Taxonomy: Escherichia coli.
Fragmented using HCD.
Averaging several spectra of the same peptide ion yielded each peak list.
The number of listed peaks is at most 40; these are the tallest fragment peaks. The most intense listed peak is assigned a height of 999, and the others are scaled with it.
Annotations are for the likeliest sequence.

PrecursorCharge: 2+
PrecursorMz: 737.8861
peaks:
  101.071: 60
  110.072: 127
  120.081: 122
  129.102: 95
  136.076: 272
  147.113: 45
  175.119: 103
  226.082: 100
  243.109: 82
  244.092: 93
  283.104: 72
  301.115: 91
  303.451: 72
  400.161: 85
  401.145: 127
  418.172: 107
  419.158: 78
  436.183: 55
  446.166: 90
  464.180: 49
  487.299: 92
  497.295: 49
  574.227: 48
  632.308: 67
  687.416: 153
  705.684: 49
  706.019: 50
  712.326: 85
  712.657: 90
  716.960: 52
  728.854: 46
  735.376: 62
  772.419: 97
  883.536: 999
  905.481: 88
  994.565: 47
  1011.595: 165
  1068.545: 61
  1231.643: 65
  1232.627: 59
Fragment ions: 175.119 y1, 487.299 y4, 687.416 y6, 883.536 y8, 1011.595 y9, 244.092 b2, 301.115 b3, 464.180 b4, 994.565 y9-NH3, 497.295 y9-H2O²⁺, 226.082 b2-H2O, 283.104 b3-H2O, 446.166 b4-H2O, 574.227 b5-H2O, 436.183 a4, 101.071 Imm-Q, 136.076 Imm-Y
Shortlist:
1. ENGYQPVSIAQIR, probability 0.99
Modifications: none
Elemental formula: C64H103N19O21
Calculated monoisotopic mass: 1473.7576 Da
Bonds covered: 7 of 12
Protein: Poly-beta-1,6-N-acetyl-D-glucosamine N-deacetylase (pgaB, P75906)
Species: Escherichia coli
Order not shown by the fragments: E1-N2, P6-V7, S8-I9, A10-I12